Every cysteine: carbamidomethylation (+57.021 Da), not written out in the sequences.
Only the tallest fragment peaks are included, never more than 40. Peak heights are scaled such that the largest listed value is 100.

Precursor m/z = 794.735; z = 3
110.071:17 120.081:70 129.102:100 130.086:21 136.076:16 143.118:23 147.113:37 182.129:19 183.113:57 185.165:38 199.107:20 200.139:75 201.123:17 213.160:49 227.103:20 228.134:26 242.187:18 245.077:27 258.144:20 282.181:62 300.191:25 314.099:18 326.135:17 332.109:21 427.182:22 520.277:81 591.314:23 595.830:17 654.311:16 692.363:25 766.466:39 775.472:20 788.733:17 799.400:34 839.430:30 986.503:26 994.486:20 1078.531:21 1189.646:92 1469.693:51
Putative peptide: QVDESIIKPEQEFFTAPFEK
Confidence: 90%
Chemical formula: C110H164N24O35
Protein match: Anoctamin (ANO6, A0AAA9TAV4)
Protein positions: 190-209
Protein's organism: Bos taurus
Termini: one end was not made by the enzyme
Order taken from the database: Q1-V2, D3-I7, P9-E12, P17-E19
Fragment annotation: y1-H2O at 129.102, y4 at 520.277, a2 at 200.139, immonium F at 120.081, internal SI-H2O at 183.113, y12 at 1469.693, y1 at 147.113, y13²⁺ at 799.400, y7 at 839.430, internal DE at 245.077, y8 at 986.503, b2 at 228.134, y6 at 692.363, y5 at 591.314, internal DES at 332.109, y1-NH3 at 130.086, y2-H2O at 258.144, internal PE-CO at 199.107, internal PE at 227.103, internal IK at 242.187, internal DES-H2O at 314.099, b3-NH3 at 326.135, precursor-H2O³⁺ at 788.733, internal SI at 201.123, b6-H2O at 654.311

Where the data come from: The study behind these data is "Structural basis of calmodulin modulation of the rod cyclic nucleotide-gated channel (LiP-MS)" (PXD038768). The material is from Bos taurus. The sample: material: rod outer segment membranes. Protein digestion was performed with trypsin. Fragmentation: HCD; instrument: Orbitrap Exploris 480.